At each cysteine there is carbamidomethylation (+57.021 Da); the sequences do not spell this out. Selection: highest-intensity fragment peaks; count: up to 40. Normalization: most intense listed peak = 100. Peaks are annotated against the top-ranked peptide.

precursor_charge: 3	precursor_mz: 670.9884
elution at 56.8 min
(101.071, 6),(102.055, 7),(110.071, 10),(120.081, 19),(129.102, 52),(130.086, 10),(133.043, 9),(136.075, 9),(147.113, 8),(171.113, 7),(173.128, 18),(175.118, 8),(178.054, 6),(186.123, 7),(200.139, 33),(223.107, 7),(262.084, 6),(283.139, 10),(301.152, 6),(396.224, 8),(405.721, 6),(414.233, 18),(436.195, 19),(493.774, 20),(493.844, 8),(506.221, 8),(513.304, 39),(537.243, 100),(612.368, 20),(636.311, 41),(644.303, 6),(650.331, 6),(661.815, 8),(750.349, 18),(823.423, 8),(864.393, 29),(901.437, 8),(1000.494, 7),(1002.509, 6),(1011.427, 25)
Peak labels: 175.118 is y1 | 436.195 is y3 | 537.243 is y4 | 636.311 is y5 | 750.349 is y6 | 864.393 is y7 | 1011.427 is y8 | 506.221 is y8^2+ | 301.152 is b3 | 414.233 is b4 | 513.304 is b5 | 612.368 is b6 | 901.437 is b8 | 283.139 is b3-H2O | 396.224 is b4-H2O | 186.123 is internal-GK | 262.084 is internal-M(ox)N | 102.055 is immonium E | 133.043 is immonium C(cam)
Proposed peptide: DGKLVVECVM(ox)NNVTCTR
Assignment confidence: 0.99
PTMs: oxidation on M10
Molecular formula: C80H139N25O29S3
Precursor mass error: +5.0 ppm
Share of listed intensity explained: 60%
Bonds covered: 12 of 16
From protein: Fatty acid-binding protein 5 (FABP5, Q01469)
Position in protein: 113-129
Organism: Homo sapiens

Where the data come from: Taxon: Homo sapiens. Recorded for this sample: clinical group: acute myeloid leukemia; method: Q Exactive LC-MS/MS. Cleaved with trypsin. Acquired with HCD fragmentation.